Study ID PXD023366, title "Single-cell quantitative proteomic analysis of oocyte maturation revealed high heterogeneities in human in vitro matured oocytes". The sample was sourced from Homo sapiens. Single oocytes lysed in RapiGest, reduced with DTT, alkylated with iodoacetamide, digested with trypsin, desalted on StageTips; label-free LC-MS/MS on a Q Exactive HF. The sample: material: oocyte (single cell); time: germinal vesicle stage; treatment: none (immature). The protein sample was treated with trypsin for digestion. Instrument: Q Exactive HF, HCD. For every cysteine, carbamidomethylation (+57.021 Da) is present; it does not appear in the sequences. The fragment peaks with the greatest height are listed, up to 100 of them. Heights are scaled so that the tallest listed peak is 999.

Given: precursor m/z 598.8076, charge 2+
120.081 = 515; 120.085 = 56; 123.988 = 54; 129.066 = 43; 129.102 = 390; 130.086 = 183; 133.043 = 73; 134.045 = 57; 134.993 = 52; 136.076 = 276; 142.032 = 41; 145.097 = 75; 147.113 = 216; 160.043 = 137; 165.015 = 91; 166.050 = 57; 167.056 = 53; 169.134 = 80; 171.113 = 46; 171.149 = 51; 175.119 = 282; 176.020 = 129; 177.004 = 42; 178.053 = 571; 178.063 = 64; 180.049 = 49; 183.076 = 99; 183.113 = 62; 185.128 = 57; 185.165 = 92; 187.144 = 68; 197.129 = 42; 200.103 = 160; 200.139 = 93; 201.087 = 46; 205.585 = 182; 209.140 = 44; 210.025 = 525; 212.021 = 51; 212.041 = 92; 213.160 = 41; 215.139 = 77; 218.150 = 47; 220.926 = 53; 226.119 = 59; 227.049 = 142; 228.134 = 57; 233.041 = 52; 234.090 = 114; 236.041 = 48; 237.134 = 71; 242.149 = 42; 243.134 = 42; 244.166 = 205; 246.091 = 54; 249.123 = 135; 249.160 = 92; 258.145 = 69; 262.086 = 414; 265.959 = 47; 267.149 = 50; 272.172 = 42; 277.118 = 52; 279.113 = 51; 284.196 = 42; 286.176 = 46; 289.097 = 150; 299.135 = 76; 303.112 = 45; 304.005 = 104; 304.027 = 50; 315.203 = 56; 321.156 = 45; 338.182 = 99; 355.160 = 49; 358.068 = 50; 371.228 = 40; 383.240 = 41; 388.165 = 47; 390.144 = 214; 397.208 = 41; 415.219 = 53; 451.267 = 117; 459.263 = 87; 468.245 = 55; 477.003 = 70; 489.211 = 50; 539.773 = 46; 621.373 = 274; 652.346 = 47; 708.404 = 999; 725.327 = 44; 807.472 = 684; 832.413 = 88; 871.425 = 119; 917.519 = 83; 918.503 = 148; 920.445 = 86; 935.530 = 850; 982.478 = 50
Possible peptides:
1) TCQVSGLLYR: 0.99
Formula: C51H85N15O16S
Theoretical neutral mass: 1195.6019 Da
Explained intensity: 40%
Bonds covered: 7 of 9
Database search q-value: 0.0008
From protein: Protein kinase C-binding protein NELL1 (NELL1, Q92832)
Order taken from the database: T1-C2, G6-L7
Explained peaks:
175.119 → y1
338.182 → y2
451.267 → y3
621.373 → y5
708.404 → y6
807.472 → y7
935.530 → y8
262.086 → b2
390.144 → b3
489.211 → b4
321.156 → y2-NH3
917.519 → y8-H2O
918.503 → y8-NH3
459.263 → y8-H2O(2+)
539.773 → y9-NH3(2+)
234.090 → a2
258.145 → int(SGL)
284.196 → int(GLL)
371.228 → int(SGLL)
388.165 → int(CQV)
133.043 → imm C(cam)
136.076 → imm Y